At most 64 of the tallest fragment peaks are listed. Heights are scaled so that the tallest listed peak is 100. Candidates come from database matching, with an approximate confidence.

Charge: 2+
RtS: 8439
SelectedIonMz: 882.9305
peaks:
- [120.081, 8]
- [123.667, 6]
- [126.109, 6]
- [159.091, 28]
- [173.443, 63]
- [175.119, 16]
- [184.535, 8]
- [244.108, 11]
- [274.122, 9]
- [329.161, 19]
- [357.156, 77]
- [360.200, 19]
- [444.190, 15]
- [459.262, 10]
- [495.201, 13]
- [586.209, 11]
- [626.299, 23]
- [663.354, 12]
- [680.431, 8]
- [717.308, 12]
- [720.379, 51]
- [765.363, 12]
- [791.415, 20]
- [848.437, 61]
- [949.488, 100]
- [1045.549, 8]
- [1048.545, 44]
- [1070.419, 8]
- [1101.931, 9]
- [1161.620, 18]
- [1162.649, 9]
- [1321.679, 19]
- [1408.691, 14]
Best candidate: (+42.01)-AGWSC(+57.02)LVTGAGGFVGQR (99%)
Modified residues: acetylation on the N-terminus and carbamidomethylation on C5
Formula: C77H117N23O23S
Monoisotopic mass: 1763.8413 Da
Precursor mass error: +2.9 ppm
Matched intensity: 77%
Cleavages seen: 12 of 16
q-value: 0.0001
Source protein: 3 beta-hydroxysteroid dehydrogenase/Delta 5-->4-isomerase type 1 (Hsd3b1, P24815)
Organism: Mus musculus
Order not fixed by the main ion series: A1-W3, G12-F13, G15-Q16
Assignments: immonium F at 120.08, immonium W at 159.09, y1 at 175.12, internal GW at 244.11, internal C(+57.02)L at 274.12, a3 at 329.16, b3 at 357.16, y3 at 360.20, b4 at 444.19, y4 at 459.26, b5-H2O at 586.21, y6 at 663.35, b6 at 717.31, y7 at 720.38, y8 at 791.42, y9 at 848.44, y10 at 949.49, y11 at 1048.55, y12 at 1161.62, y13 at 1321.68, y14 at 1408.69

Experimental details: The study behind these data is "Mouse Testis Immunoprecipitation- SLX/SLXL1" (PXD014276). The sample was sourced from Mus musculus. Recorded for this sample: material: testis lysate; treatment: SLX/SLXL1 antibody immunoprecipitation. Protein cleavage by trypsin. Fragmentation was done with HCD.